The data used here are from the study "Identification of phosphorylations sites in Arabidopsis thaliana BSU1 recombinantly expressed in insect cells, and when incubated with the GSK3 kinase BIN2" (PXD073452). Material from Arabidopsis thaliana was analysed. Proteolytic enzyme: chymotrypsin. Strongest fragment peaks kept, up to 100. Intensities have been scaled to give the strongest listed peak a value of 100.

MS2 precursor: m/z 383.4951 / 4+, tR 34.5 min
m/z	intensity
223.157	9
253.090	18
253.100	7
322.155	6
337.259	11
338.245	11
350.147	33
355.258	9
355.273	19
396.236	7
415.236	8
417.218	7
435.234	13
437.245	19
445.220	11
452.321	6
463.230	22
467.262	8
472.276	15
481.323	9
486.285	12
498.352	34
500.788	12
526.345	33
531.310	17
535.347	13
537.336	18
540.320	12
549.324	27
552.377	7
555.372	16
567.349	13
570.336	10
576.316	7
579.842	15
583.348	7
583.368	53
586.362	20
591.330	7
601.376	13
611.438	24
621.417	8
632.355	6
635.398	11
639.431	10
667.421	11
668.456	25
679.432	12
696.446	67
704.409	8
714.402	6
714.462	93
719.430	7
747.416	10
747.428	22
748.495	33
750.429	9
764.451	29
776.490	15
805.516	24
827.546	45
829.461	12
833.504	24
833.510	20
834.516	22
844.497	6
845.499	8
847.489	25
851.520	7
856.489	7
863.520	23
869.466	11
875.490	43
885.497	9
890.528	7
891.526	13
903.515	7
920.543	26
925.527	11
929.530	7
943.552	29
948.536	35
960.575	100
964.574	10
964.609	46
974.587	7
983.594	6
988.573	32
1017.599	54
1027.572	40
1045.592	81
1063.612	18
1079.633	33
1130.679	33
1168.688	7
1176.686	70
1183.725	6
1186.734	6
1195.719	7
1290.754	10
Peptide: KLIPDHIKRQLGL - 99%
Matched intensity: 27%
Cleavages seen: 6 of 12
Neutral mass: 1529.951 Da
Labelled peaks: 337.259 b3-H2O, 338.245 b3-NH3, 350.147 internal PDH, 355.273 b3, 452.321 b4, 463.230 internal IPDH, 526.345 internal IKRQ, 531.310 y9-H2O^2, 535.347 internal HIKR, 540.320 y9^2, 567.349 b5, 579.842 y10-H2O^2, 586.362 y5, 704.409 b6, 714.462 y6, 747.428 internal PDHIKR, 827.546 y7, 964.609 y8, 1079.633 y9, 1176.686 y10